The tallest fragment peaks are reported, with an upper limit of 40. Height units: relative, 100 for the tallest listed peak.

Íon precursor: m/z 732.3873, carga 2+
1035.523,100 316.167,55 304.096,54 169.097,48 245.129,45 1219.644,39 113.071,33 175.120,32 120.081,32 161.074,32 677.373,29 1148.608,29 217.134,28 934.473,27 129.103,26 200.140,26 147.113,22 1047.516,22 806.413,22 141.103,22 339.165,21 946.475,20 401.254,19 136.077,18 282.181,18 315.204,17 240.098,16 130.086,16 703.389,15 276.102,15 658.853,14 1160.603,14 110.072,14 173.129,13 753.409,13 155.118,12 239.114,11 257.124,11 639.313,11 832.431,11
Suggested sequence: FPAITQEGQAVFR, near certain, 99%
Mods: none
Error: +2.2 ppm
Backbone bonds with an ion: 8 of 12
Species: Streptomyces peucetius
Observed mass: 1462.760 Da
Residues the ladder does not order: G8-F12
Ions assigned: 1035.523 (y_9); 316.167 (b_3); 169.097 (internal PA); 245.129 (b_2); 1219.644 (y_11); 175.120 (y_1); 120.081 (Imm-F); 677.373 (y_6); 1148.608 (y_10); 217.134 (a_2); 934.473 (y_8); 806.413 (y_7); 141.103 (internal PA-CO); 282.181 (internal PAI); 658.853 (y_12^2); 257.124 (internal GQA)

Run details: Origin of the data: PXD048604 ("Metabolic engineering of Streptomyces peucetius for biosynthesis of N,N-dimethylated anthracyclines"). Taxonomy: Streptomyces peucetius subsp. caesius. Enzymatic digestion was performed using trypsin. The mass spectrometer used was Q Exactive HF, with HCD as the fragmentation method.